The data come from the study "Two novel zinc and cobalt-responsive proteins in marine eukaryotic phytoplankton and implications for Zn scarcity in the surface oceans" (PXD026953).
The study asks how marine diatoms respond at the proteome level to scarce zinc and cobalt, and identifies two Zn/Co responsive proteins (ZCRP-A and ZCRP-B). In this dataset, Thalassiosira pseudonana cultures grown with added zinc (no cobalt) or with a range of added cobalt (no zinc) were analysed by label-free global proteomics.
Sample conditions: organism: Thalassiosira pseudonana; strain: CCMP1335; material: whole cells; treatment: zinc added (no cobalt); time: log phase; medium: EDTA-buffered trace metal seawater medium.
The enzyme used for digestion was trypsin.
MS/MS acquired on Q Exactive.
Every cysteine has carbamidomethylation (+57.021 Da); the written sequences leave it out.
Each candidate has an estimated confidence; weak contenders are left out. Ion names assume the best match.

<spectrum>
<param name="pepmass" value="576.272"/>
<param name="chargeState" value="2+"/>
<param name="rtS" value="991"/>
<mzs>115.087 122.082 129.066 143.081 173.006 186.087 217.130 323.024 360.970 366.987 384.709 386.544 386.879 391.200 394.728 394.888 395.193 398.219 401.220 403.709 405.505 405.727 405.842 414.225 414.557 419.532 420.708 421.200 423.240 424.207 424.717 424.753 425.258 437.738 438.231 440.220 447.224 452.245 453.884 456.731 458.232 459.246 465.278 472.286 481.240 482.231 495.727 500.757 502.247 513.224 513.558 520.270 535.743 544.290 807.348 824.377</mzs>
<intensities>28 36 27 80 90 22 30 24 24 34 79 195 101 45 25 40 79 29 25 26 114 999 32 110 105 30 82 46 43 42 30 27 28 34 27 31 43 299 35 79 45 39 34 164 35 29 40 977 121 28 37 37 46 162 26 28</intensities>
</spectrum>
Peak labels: y3 +M[Oxidation]TK (395.193), y4 +S (482.231), y7 +DQV (824.377), b2 +AA (143.081), y7-NH3 (807.348), a2 (115.087)
Proposed sequence: AAGQDQVSM[Oxidation]TK
Probability correct: 90%
Close rivals: none
Mods: oxidation on M9
Elemental formula: C45H78N14O19S
Calculated mass: 1150.5288 Da
Bond coverage: 4 of 10
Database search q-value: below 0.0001
Precursor neutral mass: 1150.529 Da